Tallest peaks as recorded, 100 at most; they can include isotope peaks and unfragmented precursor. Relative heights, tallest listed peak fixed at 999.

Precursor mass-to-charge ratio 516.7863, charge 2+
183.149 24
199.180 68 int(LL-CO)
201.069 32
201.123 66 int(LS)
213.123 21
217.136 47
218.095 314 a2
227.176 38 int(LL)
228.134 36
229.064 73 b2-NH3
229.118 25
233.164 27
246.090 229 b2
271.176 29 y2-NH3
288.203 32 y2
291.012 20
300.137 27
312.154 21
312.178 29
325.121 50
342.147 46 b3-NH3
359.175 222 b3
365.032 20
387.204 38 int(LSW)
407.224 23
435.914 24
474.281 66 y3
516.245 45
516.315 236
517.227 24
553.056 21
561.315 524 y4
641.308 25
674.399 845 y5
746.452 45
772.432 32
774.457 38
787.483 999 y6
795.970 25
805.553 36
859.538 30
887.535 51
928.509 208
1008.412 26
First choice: NMLLSWLR
Match confidence: very strong
Lower-ranked matches: none in contention
Chemical formula: C47H77N13O11S; Calculated monoisotopic mass: 1031.5586 Da; Explained intensity: 74%; Protein match: Midasin (MDN1, Q12019); Protein positions: 2831-2838; Taxon: Saccharomyces cerevisiae; Precursor neutral mass: 1031.558 Da; Residues whose order the peaks leave open: N1-M2, L7-R8

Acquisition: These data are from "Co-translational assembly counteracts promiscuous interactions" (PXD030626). The sample is from Saccharomyces cerevisiae. Sample details: material: affinity pull-down eluate. The protease here was trypsin. The instrument was Orbitrap Fusion Lumos. Fragment m/z values are singly charged equivalents where a charge could be assigned, and as recorded otherwise.